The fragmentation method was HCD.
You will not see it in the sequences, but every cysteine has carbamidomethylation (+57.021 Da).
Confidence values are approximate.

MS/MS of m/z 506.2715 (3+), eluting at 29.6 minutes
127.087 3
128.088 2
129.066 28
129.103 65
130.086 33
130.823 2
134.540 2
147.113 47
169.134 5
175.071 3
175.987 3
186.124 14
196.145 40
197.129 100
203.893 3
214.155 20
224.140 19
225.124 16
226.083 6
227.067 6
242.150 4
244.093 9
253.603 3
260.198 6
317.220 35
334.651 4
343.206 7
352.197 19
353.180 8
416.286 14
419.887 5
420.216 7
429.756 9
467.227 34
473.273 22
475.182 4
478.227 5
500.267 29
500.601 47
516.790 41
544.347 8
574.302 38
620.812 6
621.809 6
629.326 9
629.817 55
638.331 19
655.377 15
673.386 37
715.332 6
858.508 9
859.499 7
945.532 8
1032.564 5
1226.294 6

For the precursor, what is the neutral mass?
1515.793 Da, where the mass equals 3 times (m/z − 1.00728).

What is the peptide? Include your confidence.
QIQDSSGKEQVGIK - 99%

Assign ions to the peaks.
mz,ion
147.113,y1
260.198,y2
317.220,y3
416.286,y4
544.347,y5
673.386,y6
858.508,y8
429.756,y8^2
945.532,y9
473.273,y9^2
1032.564,y10
516.790,y10^2
574.302,y11^2
638.331,y12^2
242.150,b2
129.103,y1-H2O
130.086,y1-NH3
655.377,y6-H2O
629.326,y12-H2O^2
629.817,y12-NH3^2
224.140,b2-H2O
225.124,b2-NH3
352.197,b3-H2O
353.180,b3-NH3
467.227,b4-H2O
478.227,b9-H2O^2
214.155,a2
500.267,parent-H2O^3
500.601,parent-NH3^3
175.071,internal SS
186.124,internal GK
244.093,internal QD

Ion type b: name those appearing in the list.
b2.

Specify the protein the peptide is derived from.
Collagen alpha-1(IX) chain (COL9A1, P20849), residues 132 to 145.